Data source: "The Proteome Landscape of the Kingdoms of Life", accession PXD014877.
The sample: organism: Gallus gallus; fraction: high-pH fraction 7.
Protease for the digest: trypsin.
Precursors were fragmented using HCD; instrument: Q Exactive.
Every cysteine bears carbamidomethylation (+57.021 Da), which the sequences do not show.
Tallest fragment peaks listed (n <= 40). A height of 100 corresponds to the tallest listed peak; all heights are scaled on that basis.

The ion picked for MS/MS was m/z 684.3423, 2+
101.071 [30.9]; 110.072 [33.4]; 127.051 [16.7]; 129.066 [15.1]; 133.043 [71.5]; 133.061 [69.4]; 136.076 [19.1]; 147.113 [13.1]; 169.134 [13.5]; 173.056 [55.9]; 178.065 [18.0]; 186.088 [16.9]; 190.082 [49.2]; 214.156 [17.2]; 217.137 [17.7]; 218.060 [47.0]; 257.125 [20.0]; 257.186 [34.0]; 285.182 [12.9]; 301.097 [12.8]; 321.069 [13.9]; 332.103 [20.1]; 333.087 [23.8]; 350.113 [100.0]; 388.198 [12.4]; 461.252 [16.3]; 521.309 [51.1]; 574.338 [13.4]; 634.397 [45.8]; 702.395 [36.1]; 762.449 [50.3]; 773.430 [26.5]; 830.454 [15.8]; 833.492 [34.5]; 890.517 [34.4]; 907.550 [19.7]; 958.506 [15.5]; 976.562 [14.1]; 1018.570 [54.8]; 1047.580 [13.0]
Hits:
#1 EIVHLQIGQCGN (confidence 65%)
#2 EIVHIQIGQCGN (confidence 25%)
Peak annotations (first sequence): 350.113 = y3, 133.043 = immonium C(cam), 133.061 = y1, 173.056 = y2-NH3, 1018.570 = b9, 190.082 = y2, 218.060 = int. CG, 702.395 = b6-H2O, 833.492 = b7, 890.517 = b8, 110.072 = immonium H, 101.071 = immonium Q, 333.087 = y3-NH3, 332.103 = y3-H2O, 186.088 = int. GQ, 461.252 = b4-H2O, 574.338 = b5-H2O